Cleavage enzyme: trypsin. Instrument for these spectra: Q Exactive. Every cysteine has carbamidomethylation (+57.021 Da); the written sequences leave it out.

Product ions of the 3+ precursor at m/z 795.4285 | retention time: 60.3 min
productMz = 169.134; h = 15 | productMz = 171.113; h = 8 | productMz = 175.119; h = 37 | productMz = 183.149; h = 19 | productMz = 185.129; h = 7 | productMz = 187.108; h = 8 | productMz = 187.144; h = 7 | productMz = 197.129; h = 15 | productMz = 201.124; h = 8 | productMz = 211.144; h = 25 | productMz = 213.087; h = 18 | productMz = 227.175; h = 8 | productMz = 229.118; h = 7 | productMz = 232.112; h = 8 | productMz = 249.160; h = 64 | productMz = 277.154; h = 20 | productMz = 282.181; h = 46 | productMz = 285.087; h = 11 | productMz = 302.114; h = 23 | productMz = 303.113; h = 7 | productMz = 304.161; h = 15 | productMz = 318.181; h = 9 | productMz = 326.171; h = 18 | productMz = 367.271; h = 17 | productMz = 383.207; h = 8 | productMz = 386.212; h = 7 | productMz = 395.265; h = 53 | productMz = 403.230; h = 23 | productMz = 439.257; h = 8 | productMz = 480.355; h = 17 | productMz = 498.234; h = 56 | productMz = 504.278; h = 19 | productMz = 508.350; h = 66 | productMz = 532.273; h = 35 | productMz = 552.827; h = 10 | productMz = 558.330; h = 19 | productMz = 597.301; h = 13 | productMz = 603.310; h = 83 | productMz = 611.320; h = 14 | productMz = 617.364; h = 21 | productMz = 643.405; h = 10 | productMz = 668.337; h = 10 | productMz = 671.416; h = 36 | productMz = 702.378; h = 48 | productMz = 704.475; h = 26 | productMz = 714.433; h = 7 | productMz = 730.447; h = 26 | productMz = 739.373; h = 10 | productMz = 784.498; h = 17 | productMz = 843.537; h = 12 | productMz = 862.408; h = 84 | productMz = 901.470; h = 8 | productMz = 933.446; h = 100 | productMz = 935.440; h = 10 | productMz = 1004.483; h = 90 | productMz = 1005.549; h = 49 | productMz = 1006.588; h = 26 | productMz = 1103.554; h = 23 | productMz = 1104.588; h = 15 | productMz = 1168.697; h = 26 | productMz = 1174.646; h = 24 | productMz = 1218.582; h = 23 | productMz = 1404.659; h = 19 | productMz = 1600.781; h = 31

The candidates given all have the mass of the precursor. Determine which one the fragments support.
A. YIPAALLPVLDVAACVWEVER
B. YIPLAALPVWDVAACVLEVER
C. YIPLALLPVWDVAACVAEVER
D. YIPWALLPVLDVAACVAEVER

It's C: YIPLALLPVWDVAACVAEVER. b and y ions matched to peaks: 6 for A, 6 for B, 17 for C and 12 for D.

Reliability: secure
Fragment matches:
internal PV-CO	169.134
internal VA	171.113
y1	175.119
internal IP-CO	183.149
internal LA	185.129
internal PV	197.129
internal EV-CO	201.124
internal IP	211.144
internal LL	227.175
internal EV	229.118
a2	249.160
b2	277.154
internal PLA	282.181
internal WD	302.114
internal AAC	303.113
y2	304.161
internal PVW	383.207
internal IPLA	395.265
y3	403.230
internal PVWD	498.234
internal PLALL	508.350
y4	532.273
b5	558.330
internal PVWDV	597.301
y5	603.310
internal PVWDVA	668.337
b6	671.416
y6	702.378
b7	784.498
y7	862.408
y8	933.446
y9	1004.483
y10	1103.554
y11	1218.582
y12	1404.659
y14	1600.781